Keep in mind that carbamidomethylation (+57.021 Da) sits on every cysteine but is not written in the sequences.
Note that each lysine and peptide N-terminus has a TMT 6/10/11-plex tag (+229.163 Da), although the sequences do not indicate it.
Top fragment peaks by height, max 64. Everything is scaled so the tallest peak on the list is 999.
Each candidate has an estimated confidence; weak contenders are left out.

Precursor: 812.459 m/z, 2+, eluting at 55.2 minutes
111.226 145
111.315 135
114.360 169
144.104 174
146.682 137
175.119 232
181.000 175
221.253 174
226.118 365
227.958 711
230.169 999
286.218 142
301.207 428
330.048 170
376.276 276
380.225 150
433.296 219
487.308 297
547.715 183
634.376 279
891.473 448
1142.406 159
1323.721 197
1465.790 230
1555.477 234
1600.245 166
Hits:
- AVSFVGSDQAGK (0.99)
PTMs: only the fixed ones | Matched intensity: 45% | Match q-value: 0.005 | Measured neutral mass: 1622.903 Da
Ions assigned: whole tag 230.169, b1 301.207, y1 376.276, y2 433.296, b3 487.308, b4 634.376, y7 891.473, y11 1323.721

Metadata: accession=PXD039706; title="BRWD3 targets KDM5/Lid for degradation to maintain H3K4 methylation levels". Sample organism: Drosophila melanogaster. Sample details: material: embryos; time: 18-24 h after egg laying; extract: anti-HA immunoprecipitation; mixed conditions: BRWD3-HA IP and Oregon-R control IP, 3 replicates each. Proteins were cut into peptides with trypsin. Spectra were acquired by HCD fragmentation; the instrument was Orbitrap Fusion.